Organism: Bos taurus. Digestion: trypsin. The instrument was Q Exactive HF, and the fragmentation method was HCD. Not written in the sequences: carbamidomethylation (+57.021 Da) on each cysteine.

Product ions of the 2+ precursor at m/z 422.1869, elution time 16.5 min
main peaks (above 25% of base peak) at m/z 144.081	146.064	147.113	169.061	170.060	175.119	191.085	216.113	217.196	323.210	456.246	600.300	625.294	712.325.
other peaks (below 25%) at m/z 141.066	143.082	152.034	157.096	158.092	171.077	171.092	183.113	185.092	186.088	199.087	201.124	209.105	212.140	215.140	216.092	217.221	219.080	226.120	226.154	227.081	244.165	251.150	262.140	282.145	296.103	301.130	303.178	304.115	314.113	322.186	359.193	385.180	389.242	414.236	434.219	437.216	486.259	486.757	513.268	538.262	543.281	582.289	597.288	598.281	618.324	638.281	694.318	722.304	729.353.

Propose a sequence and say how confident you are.
MSSTFDR
Confidence in the match: 98%

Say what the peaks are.
158.092: y1-NH3; 175.119: y1; 191.085: a2; 219.080: b2; 437.216: y3; 538.262: y4; 625.294: y5; 694.318: y6-H2O; 712.325: y6

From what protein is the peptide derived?
Myelin expression factor 2 (MYEF2, A0A3Q1LY89), residues 480 to 486.

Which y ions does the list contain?
y1, y3, y4, y5 and y6.

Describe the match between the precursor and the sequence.
Taking 422.1869 as the calculated m/z, the error equals 0.0 ppm.

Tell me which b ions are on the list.
b2.